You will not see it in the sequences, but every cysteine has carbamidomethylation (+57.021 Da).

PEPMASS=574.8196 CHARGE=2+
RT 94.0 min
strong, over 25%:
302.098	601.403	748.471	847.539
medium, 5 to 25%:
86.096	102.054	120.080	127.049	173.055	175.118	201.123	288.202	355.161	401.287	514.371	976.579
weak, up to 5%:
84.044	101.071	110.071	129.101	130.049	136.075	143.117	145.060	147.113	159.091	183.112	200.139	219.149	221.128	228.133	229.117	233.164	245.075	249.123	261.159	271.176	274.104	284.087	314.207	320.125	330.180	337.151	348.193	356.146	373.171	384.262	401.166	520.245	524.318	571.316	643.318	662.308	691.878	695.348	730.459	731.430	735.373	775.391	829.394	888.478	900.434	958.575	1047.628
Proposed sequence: GDEVFSLLLR
Probability: 99%
PTMs: none
Precursor mass error: +0.8 ppm
Share of listed intensity explained: 81%
Cleavages seen: 8 of 9
Protein: WD domain, G-beta repeat-containing protein (TGME49_214200, S8ET28)
Organism: Toxoplasma gondii
Observed mass: 1147.625 Da
Stretches of unproven order: G1-D2
Peak annotations: 175.118 y1 | 288.202 y2 | 401.287 y3 | 514.371 y4 | 601.403 y5 | 748.471 y6 | 847.539 y7 | 976.579 y8 | 173.055 b2 | 302.098 b3 | 401.166 b4 | 271.176 y2-17 | 384.262 y3-17 | 730.459 y6-18 | 958.575 y8-18 | 284.087 b3-18 | 145.060 a2 | 274.104 a3 | 373.171 a4 | 183.112 internal SL-18 | 201.123 internal SL | 229.117 internal EV | 245.075 internal DE | 314.207 internal SLL | 330.180 internal FSL-18 | 348.193 internal FSL | 84.044 imm(E-18) | 86.096 imm(L/I) | 102.054 imm(E) | 120.080 imm(F)

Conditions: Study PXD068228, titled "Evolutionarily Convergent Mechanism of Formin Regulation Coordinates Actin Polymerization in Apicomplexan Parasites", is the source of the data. The origin of the sample is Toxoplasma gondii ME49. The sample: strain: ME49; extract: in-gel tryptic digest. Cleavage enzyme: trypsin. Run on Orbitrap Eclipse.